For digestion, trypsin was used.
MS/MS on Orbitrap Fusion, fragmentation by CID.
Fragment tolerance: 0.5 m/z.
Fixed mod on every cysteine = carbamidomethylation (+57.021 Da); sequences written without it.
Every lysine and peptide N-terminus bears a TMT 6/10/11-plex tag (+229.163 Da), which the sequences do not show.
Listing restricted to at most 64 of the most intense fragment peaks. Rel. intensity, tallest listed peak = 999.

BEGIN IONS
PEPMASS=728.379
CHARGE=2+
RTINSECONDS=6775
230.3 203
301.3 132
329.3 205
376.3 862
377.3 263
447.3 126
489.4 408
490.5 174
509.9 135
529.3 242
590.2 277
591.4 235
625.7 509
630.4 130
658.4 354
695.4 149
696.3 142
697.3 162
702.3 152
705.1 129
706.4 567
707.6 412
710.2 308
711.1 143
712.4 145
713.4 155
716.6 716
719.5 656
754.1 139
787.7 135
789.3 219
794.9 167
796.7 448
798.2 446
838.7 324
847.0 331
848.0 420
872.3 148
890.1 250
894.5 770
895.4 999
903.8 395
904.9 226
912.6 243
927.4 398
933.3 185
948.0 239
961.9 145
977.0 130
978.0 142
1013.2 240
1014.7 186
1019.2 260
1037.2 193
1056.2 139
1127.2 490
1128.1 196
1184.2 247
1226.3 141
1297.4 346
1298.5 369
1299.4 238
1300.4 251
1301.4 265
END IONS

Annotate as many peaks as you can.
  719.5 parent-H2O²⁺
  1127.2 y9
  798.2 y6
  927.4 y7
  658.4 b4
  529.3 b3
  789.3 b5
  329.3 b1
  1128.1 y9 isotope
  872.3 b6-H2O
  1056.2 y8
  301.3 a1
  630.4 a4

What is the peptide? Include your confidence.
1. VAEEMTFFPR (99%)

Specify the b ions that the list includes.
b1, b3, b4 and b5.

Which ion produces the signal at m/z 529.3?
That peak, m/z 529.3, is b3: the first 3 residues (VAE), charge 1+.

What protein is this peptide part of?
Torsin-1B (TOR1B, O14657), residues 307 to 316.